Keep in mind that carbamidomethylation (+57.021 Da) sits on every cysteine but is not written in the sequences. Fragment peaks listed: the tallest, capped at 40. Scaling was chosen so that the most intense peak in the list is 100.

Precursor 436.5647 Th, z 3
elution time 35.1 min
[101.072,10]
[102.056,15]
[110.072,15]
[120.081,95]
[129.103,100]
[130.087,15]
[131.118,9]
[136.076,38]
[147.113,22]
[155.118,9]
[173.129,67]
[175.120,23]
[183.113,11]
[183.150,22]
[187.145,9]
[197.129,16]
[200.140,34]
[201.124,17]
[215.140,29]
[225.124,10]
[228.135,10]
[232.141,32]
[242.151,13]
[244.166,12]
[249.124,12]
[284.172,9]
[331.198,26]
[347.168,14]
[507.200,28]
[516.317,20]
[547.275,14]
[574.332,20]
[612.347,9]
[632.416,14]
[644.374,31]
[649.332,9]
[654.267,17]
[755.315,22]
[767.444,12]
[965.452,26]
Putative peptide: ITKPITFCDGR (prob. 99%)
Chemical formula: C57H94N16O17S; Share of listed intensity explained: 36%; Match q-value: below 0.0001; Observed mass: 1306.672 Da
Assigned peaks: 175.12 = y1 | 232.14 = y2 | 347.17 = y3 | 507.20 = y4 | 654.27 = y5 | 755.32 = y6 | 965.45 = y8 | 547.28 = y9(2+) | 215.14 = b2 | 197.13 = b2-H2O | 187.15 = a2 | 120.08 = imm. F

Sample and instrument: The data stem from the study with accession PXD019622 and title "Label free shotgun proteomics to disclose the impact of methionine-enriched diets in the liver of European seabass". Sample organism: Dicentrarchus labrax. Digest: trypsin. Instrument of acquisition: Q Exactive.